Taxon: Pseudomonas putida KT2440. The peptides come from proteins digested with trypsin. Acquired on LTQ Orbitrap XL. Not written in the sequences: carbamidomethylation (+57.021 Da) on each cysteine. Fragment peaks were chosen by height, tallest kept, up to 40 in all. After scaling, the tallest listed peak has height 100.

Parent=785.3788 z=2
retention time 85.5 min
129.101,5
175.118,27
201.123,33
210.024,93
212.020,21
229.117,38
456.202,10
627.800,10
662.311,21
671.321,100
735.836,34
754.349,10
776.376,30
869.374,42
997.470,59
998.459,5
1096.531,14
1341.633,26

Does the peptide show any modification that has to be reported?
None to report.

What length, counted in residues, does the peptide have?
Residue count: 13.

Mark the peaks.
{"175.118": "y1", "754.349": "y5", "869.374": "y6", "997.470": "y7", "1096.531": "y8", "627.800": "y10(2+)", "1341.633": "y11", "671.321": "y11(2+)", "735.836": "y12(2+)", "229.117": "b2", "662.311": "y11-H2O(2+)", "456.202": "b5-H2O", "201.123": "a2", "776.376": "parent-H2O(2+)"}

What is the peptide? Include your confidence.
VESGTVKDETWYR
Probability correct: 99%